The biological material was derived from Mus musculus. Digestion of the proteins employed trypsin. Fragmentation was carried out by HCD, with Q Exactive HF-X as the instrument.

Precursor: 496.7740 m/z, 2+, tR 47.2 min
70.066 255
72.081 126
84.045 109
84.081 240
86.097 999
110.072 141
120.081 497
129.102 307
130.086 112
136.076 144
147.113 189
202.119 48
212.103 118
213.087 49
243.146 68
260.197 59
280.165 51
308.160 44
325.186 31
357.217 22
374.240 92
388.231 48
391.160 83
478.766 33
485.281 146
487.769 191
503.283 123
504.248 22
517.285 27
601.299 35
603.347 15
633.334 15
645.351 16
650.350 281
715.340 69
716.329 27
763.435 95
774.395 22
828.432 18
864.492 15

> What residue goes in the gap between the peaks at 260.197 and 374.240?
The residue matching the gap of 114.043 is asparagine (N), residue mass 114.043.

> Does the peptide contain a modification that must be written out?
None.

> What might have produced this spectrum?
1) QTIFENLK | 0.99

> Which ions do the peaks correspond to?
imm E-H2O (84.045) | imm K-NH3 (84.081) | imm L/I (86.097) | imm F (120.081) | y1-H2O (129.102) | y1-NH3 (130.086) | y1 (147.113) | a2 (202.119) | b2-H2O (212.103) | b2-NH3 (213.087) | y2 (260.197) | b3-H2O (325.186) | y3-NH3 (357.217) | y3 (374.240) | internal FEN (391.160) | p-H2O^2+ (487.769) | y4 (503.283) | internal IFEN (504.248) | b5-H2O (601.299) | y5 (650.350) | b6-H2O (715.340) | b6-NH3 (716.329) | y6 (763.435) | b7-H2O (828.432)

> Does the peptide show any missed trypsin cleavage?
Zero.

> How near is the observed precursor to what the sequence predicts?
We calculate m/z 496.7742, so the error is -0.4 ppm.